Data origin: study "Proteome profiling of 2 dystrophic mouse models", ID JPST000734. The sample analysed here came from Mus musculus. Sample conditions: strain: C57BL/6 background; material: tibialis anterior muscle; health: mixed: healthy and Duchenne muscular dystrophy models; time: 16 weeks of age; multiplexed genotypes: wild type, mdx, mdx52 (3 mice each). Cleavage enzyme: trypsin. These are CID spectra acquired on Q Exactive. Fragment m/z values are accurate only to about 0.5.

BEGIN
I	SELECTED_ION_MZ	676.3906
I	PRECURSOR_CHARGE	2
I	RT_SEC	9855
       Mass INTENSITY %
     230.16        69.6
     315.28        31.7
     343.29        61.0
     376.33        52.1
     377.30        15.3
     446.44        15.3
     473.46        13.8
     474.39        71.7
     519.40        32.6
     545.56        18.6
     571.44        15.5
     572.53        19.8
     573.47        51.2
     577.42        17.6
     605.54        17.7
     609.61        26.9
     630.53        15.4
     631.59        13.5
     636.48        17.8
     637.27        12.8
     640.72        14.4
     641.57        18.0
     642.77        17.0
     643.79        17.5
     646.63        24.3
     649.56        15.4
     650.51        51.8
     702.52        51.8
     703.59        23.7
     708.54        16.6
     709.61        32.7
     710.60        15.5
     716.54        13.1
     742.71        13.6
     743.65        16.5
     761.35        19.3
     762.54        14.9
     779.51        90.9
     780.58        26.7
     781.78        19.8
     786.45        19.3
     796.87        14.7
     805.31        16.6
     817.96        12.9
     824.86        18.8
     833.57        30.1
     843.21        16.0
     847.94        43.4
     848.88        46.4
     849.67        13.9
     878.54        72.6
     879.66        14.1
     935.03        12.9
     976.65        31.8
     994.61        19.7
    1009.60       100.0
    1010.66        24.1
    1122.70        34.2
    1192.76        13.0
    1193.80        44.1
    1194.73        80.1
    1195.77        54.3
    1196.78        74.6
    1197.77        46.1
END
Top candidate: (tmt)-LMVEME(me)K(tmt), probability 90%
PTMs: a TMT 6/10/11-plex tag on the N-terminus, methylation on E6 and a TMT 6/10/11-plex tag on K7; Error: +0.7 ppm; Bonds covered: 6 of 6; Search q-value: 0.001; Organism: Mus musculus; Measured neutral mass: 1350.767 Da; Residues the ladder does not order: none
Annotated peaks:
m/z 315.28: a1
m/z 343.29: b1
m/z 376.33: y1
m/z 377.30: y1 iso1
m/z 446.44: a2
m/z 474.39: b2
m/z 519.40: y2
m/z 545.56: a3
m/z 573.47: b3
m/z 650.51: y3
m/z 702.52: b4
m/z 703.59: b4 iso1
m/z 779.51: y4
m/z 780.58: y4 iso1
m/z 833.57: b5
m/z 878.54: y5
m/z 879.66: y5 iso1
m/z 976.65: b6
m/z 1009.60: y6
m/z 1010.66: y6 iso1